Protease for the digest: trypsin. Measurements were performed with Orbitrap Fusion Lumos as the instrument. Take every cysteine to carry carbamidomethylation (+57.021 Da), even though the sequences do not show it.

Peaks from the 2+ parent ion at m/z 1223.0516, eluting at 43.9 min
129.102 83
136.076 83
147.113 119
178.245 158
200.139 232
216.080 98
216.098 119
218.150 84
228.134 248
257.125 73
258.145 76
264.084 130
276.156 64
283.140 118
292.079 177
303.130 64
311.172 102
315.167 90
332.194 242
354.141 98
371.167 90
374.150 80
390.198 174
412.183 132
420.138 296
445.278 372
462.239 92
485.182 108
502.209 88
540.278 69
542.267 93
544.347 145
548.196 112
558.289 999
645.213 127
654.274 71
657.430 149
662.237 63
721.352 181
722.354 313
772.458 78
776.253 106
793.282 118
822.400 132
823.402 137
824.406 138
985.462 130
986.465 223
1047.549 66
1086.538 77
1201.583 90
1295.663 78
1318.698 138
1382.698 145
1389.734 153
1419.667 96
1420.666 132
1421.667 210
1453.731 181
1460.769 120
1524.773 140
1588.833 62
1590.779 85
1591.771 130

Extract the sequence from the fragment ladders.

For precursor m/z 1223.0516 and charge 2+: neutral mass 2444.089 Da.

y series, C-terminal end first, starting from the mass of water plus a proton (19.018):
y1 147.113: +128.095 = K
y2 218.150: +71.037 = A
y3 332.194: +114.044 = N
y4 445.278: +113.084 = L/I
y5 544.347: +99.069 = V
y6 657.430: +113.083 = L/I
y7 772.458: +115.028 = D
y9 1047.549: +275.091 = a gap (could be M(+15.99) + Q, in either order)
y11 1295.663: +248.114 = a gap (could be F + T, in either order)
y12 1382.698: +87.035 = S
y13 1453.731: +71.033 = A
y14 1524.773: +71.042 = A
Taking the last y ion from MH+ leaves 920.32 = a gap (residues unknown)

The b series goes from the N-terminus, and its starting value is a proton (1.007):
b2 292.079: +291.072 = a gap (could be C(+57.02) + M, in either order)
b3 420.138: +128.059 = Q
b4 548.196: +128.058 = Q
b5 662.237: +114.041 = N
b6 793.282: +131.045 = M

Between the cleavages of b 793.282 and y 1524.773, by the precursor mass: 128.05 = Q

These steps get as far as [gap 291.072]QQNMQAAS[gap 248.114][gap 275.091]DLVLNAK, leaving the gaps open. Each L may be isoleucine.

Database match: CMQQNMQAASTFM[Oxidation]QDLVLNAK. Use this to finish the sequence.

- C[Carbamidomethyl]M: calculated 291.071, observed 291.072
- TF: calculated 248.116, observed 248.114
- M[Oxidation]Q: calculated 275.094, observed 275.091
Calculated mass 2444.096 Da; observed 2444.089 Da.

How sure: 0.99
Interpreted peaks: 445.28 -> y4, 420.14 -> b3, 332.19 -> y3, 200.14 -> y2-H2O, 1453.73 -> y13, 292.08 -> b2, 1389.73 -> y13-CH4SO, 657.43 -> y6, 544.35 -> y5, 1382.70 -> y12, 1524.77 -> y14, 1318.70 -> y12-CH4SO, 264.08 -> a2, 645.21 -> b5-NH3, 1460.77 -> y14-CH4SO, 147.11 -> y1, 793.28 -> b6, 548.20 -> b4, 776.25 -> b6-NH3, 371.17 -> int. QQN, 315.17 -> y3-NH3, 502.21 -> int. MQQN, 218.15 -> y2, 129.10 -> y1-H2O, 374.15 -> int. QNM, 772.46 -> y7, 1295.66 -> y11, 1047.55 -> y9, 662.24 -> b5, 1588.83 -> y15-CH4SO